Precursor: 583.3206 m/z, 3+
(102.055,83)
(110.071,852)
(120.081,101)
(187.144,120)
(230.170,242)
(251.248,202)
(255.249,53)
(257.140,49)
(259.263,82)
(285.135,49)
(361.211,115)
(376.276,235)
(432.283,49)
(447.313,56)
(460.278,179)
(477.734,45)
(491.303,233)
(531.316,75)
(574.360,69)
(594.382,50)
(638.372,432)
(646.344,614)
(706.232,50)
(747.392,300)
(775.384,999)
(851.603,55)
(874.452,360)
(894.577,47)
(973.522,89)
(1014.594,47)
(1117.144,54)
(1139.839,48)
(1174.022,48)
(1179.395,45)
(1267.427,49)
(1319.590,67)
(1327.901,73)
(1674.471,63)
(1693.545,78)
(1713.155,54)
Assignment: (tmt)-MVADEVVHFDK(tmt)
Probability correct: 0.99
Monoisotopic mass: 1746.9380 Da
Error: +1.1 ppm
Explained intensity: 78%
Bonds covered: 10 of 10
Interpreted peaks:
  775.384 b5
  110.071 imm H
  646.344 b4
  638.372 y3
  874.452 b6
  747.392 a5
  230.170 whole tag
  376.276 y1
  491.303 y2
  460.278 b2
  361.211 b1
  120.081 imm F
  973.522 b7
  102.055 imm E
  531.316 b3
  285.135 internal HF
  257.140 internal HF-28
  432.283 a2

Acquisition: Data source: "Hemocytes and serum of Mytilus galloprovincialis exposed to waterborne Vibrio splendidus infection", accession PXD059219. Sample origin: Mytilus galloprovincialis. Cleaved with trypsin. MS instrument: LTQ Orbitrap Elite.